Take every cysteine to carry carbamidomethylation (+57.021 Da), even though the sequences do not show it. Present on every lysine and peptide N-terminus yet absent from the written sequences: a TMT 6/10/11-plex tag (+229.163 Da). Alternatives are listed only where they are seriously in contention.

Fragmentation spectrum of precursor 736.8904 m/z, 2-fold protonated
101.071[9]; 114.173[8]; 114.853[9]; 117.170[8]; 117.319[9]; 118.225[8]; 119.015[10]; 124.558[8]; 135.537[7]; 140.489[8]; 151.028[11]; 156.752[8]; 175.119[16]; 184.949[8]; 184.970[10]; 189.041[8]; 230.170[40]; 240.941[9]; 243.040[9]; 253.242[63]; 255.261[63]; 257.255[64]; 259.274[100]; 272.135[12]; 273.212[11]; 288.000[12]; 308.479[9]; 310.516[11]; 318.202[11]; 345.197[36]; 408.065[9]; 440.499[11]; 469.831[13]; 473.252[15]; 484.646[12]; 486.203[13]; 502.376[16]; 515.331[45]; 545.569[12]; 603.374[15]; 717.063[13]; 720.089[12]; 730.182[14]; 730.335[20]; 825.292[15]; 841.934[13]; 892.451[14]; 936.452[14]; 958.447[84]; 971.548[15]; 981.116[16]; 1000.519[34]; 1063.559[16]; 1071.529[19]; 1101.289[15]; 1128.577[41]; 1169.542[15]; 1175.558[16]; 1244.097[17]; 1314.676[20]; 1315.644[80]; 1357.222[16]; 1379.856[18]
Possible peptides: {"DQPCLDLINR": "high"}
Modified residues: only the fixed ones
Matched intensity: 30%
Backbone bonds with an ion: 6 of 9
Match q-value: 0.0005
Source protein: Rab GDP dissociation inhibitor (MGAL_10B006587, A0A8B6BG90)
Protein positions: 198-207
Species: Mytilus galloprovincialis
Neutral mass: 1471.766 Da
Ions assigned:
imm. Q 101.07
y(1)+ 175.12
cleaved tag 230.17
y(2)-NH3+ 272.14
b(1)+ 345.20
b(2)+ 473.25
internal PCLD 486.20
y(4)+ 515.33
b(4)+ 730.34
b(6)+ 958.45
y(8)+ 1000.52
b(7)+ 1071.53
y(9)+ 1128.58

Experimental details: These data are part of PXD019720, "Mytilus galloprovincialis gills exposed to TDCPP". The sample comes from Mytilus galloprovincialis. Sample details: run type: fraction series; material: gills; mixed conditions: control, solvent control (acetone) and TDCPP 10 µg/L at 7 and 28 days; extract: high pH reversed-phase peptide fraction; fraction: fraction 3. The protein sample was treated with trypsin for digestion. Data acquired on LTQ Orbitrap Elite.